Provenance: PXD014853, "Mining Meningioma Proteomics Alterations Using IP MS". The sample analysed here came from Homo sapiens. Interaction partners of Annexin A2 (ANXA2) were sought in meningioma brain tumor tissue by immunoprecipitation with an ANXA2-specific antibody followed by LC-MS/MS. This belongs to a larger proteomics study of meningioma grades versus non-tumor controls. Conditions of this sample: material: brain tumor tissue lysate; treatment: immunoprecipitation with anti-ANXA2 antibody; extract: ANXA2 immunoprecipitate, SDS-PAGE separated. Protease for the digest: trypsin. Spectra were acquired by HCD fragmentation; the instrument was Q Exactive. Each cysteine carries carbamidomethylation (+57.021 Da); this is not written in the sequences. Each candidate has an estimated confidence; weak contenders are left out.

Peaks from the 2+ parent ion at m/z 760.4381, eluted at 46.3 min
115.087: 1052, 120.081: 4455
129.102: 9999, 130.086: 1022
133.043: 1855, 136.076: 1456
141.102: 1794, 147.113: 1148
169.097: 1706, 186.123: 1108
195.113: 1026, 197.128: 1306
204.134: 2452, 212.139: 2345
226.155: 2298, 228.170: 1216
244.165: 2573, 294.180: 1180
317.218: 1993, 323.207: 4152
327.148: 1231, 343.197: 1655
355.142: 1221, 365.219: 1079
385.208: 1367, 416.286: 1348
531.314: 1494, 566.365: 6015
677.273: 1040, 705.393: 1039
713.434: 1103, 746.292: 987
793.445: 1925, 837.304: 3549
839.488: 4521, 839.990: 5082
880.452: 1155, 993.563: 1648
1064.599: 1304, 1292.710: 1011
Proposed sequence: no confident match
Measured neutral mass: 1518.862 Da